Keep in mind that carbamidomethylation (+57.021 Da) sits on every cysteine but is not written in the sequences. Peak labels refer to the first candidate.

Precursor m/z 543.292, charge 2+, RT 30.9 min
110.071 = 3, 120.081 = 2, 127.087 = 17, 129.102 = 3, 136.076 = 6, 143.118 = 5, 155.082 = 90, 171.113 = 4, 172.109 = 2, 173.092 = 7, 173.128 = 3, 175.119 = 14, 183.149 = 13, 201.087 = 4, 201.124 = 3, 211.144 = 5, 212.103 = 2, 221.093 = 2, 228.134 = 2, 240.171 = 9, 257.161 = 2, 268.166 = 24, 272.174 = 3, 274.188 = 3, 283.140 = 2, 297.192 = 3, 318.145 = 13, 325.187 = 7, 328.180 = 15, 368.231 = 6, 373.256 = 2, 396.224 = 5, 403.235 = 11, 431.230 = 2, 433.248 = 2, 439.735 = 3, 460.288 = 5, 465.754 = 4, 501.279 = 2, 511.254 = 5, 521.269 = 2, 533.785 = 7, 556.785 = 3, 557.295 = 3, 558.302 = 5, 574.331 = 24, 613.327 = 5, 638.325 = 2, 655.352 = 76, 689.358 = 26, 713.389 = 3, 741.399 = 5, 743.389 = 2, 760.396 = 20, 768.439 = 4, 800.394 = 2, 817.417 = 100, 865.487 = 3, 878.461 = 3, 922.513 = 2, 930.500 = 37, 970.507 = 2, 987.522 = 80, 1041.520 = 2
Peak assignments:
136.076: immonium Y
175.119: y1
221.093: b2
268.166: int. GPL
318.145: b3
328.180: y7++
403.235: a4
431.230: b4
433.248: y9++
501.279: y5
558.302: y6
638.325: y7-NH3
655.352: y7
768.439: y8
865.487: y9
922.513: y10
Match: YGPLPGPAASR (prob. 99%)
PTMs: none; Molecular formula: C49H76N14O14; Cleavages seen: 7 of 10; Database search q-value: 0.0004; From protein: Protein transport protein Sec16A (Sec16a, E9QAT4); Position in protein: 504-514; Species: Mus musculus; Order not shown by the fragments: P7-S10

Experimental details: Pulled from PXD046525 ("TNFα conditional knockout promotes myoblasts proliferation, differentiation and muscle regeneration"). The sample was prepared from Mus musculus. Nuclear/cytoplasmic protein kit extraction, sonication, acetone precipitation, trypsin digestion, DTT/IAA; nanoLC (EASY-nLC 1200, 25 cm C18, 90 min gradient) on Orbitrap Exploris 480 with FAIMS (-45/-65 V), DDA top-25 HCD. Sample details: material: primary myoblasts; genotype: floxed control (Tnf flox); time: 2 days differentiation; extract: cytoplasmic protein fraction. The proteins had been digested by trypsin. Fragmentation was carried out by HCD, with Orbitrap Exploris 480 as the instrument.